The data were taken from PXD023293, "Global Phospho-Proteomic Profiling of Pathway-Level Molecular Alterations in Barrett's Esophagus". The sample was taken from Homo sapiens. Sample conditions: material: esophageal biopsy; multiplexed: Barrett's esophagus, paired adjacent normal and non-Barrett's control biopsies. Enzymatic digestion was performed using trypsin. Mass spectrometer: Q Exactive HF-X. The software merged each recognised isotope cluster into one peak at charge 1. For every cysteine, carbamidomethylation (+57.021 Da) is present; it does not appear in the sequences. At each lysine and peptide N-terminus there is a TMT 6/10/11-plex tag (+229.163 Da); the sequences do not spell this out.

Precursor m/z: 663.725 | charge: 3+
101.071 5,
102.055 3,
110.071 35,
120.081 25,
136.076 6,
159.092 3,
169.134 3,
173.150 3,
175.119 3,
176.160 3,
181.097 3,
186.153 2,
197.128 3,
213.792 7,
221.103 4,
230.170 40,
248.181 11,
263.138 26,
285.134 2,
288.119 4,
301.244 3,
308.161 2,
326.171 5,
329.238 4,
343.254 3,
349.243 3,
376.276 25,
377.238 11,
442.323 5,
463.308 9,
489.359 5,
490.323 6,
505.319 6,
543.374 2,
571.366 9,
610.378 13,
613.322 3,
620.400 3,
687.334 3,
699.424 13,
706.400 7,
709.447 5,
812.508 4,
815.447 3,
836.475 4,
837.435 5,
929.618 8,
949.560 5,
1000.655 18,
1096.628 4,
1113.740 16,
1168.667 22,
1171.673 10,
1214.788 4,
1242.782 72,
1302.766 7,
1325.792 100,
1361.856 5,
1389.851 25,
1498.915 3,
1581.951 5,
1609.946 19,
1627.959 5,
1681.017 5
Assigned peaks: {"263.14": "y2", "929.62": "b4", "1000.66": "b5", "1113.74": "b6", "1242.78": "b7", "1389.85": "b8", "1627.96": "b10", "1609.95": "b10-H2O", "1214.79": "a7", "1361.86": "a8", "101.07": "immonium Q", "102.06": "immonium E", "110.07": "immonium H", "120.08": "immonium F", "230.17": "cleaved tag"}
Potential peptides:
#1 KTLQALEFHTVPF	near certain
Modified residues: only the fixed ones
Chemical formula: C89[13C]8H151N19[15N]2O23
Monoisotopic mass: 1988.1501 Da
Matched intensity: 45%
Bonds covered: 7 of 12
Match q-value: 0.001
Species: Homo sapiens